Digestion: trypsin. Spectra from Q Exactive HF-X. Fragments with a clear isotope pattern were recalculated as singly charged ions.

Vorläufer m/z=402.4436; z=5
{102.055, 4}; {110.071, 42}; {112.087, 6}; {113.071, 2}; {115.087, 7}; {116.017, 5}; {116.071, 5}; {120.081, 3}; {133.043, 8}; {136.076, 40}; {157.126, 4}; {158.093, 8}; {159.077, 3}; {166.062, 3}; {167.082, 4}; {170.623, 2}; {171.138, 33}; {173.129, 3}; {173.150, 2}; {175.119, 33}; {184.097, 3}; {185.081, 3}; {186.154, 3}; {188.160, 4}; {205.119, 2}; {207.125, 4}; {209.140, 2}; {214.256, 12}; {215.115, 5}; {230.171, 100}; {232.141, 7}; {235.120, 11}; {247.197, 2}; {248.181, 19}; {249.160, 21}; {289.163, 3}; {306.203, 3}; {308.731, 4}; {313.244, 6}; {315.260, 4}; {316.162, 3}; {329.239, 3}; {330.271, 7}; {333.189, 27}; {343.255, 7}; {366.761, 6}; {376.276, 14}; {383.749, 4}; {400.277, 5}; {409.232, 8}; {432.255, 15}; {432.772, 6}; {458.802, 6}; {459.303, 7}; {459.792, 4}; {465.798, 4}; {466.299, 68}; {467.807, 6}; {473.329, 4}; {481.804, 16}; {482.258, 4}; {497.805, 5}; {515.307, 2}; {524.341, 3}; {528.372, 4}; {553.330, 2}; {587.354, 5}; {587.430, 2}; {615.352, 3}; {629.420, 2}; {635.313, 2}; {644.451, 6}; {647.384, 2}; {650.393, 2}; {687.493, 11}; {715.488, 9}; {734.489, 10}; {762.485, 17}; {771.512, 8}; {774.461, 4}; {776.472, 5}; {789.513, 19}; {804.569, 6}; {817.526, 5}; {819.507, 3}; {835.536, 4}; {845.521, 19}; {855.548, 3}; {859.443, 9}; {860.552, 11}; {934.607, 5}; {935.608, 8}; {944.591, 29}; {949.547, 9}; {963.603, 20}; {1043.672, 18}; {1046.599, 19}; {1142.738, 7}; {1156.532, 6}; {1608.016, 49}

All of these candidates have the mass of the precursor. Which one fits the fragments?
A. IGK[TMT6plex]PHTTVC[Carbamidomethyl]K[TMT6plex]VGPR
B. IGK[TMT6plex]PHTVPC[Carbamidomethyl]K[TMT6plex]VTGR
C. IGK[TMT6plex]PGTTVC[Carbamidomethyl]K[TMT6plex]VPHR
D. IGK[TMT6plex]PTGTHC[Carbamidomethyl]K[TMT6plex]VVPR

Pick B, IGK[TMT6plex]PHTVPC[Carbamidomethyl]K[TMT6plex]VTGR. How many b and y ions does each candidate match? 3 for A, 10 for B, 4 for C and 3 for D.

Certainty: 99%
Fragment matches:
230.171	whole tag
110.071	immonium H
175.119	y1
944.591	b7-H2O
333.189	y3
789.513	y5
845.521	b6-H2O
1046.599	y7
762.485	b5
481.804	b7 2+
432.255	y4
734.489	a5
949.547	y6
158.093	y1-NH3
771.512	y5-H2O
133.043	immonium C(cam)
232.141	y2
112.087	immonium R-NH3
215.115	y2-NH3
528.372	b3
615.352	y9-NH3 2+
316.162	y3-NH3